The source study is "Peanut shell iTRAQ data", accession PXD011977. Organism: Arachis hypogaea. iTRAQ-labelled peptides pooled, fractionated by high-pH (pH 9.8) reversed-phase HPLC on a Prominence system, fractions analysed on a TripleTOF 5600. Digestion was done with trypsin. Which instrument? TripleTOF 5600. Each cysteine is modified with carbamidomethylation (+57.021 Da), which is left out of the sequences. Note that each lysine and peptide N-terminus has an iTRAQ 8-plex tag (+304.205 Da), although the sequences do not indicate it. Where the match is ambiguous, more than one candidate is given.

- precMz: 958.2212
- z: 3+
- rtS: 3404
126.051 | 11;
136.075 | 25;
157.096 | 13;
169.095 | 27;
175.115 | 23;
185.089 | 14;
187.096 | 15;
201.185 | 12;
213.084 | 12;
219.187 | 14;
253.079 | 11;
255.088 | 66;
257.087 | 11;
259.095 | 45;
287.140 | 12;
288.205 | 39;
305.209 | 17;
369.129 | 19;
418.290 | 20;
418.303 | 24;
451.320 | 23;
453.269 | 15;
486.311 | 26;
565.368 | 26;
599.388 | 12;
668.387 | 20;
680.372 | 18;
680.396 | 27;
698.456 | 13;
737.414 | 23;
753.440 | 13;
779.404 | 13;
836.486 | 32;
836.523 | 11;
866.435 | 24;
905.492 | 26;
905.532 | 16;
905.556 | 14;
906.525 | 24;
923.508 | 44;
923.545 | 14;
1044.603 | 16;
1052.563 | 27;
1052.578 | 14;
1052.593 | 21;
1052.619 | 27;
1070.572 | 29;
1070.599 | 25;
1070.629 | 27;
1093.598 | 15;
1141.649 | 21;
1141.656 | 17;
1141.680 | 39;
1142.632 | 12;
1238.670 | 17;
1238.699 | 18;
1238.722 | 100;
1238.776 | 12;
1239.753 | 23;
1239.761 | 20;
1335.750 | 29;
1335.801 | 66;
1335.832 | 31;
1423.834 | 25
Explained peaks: 418.303 b1; 486.311 y4; 565.368 b2; 599.388 y5; 668.387 y13(2+); 680.396 b3; 698.456 y6; 737.414 b4; 836.486 b5; 905.492 b6-H2O; 923.508 b6; 1044.603 y10; 1052.578 b7-H2O; 1070.572 b7; 1141.656 y11; 1238.670 b9; 1238.699 y12; 1335.750 y13
Candidate: LFDGVSFPAVLSPPPSSATVLPLTR
Chance of being right: 99%
Close rivals: none
PTMs: only the fixed ones | Chemical formula: C127[13C]7H214N31[15N]O37 | Monoisotopic mass: 2871.6053 Da | Mass error: +12.7 ppm | Protein match: TauD/TfdA-like domain-containing protein (Ahy_B08g094427, A0A444Y8W7) | Species: Arachis hypogaea | Residues the ladder does not order: P8-A9, V10-S12, S16-T19, P22-R25